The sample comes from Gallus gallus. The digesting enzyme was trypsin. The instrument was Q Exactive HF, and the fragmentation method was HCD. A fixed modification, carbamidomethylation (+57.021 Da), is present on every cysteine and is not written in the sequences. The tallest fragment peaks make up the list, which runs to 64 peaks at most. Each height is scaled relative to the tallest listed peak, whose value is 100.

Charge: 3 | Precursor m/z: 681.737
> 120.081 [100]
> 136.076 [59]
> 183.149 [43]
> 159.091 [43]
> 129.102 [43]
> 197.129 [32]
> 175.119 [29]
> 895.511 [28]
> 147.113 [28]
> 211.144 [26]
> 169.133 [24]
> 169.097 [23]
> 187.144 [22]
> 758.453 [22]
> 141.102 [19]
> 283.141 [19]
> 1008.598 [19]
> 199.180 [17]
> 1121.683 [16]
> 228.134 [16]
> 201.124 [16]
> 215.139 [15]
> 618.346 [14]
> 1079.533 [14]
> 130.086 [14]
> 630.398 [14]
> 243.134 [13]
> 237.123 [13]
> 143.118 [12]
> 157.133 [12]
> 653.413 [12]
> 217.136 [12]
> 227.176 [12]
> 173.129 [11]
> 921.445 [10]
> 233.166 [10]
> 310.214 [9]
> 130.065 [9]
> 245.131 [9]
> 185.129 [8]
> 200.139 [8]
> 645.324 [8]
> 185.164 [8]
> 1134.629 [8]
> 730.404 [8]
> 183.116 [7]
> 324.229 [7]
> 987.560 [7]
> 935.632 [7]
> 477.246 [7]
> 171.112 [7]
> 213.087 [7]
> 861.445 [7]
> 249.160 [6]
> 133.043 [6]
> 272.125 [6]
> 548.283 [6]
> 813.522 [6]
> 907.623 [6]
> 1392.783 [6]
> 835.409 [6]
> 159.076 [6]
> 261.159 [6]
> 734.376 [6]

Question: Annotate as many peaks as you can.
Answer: 175.12 -> y1; 630.40 -> y6; 758.45 -> y7; 895.51 -> y8; 1008.60 -> y9; 1121.68 -> y10; 1392.78 -> y13; 197.13 -> b2; 310.21 -> b3; 169.13 -> a2

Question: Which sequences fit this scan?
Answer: {"VPILEVDGVIIHQSLAIAR": "99%"}

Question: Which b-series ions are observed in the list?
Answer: b2 and b3.

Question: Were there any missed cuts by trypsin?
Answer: No missed cleavages.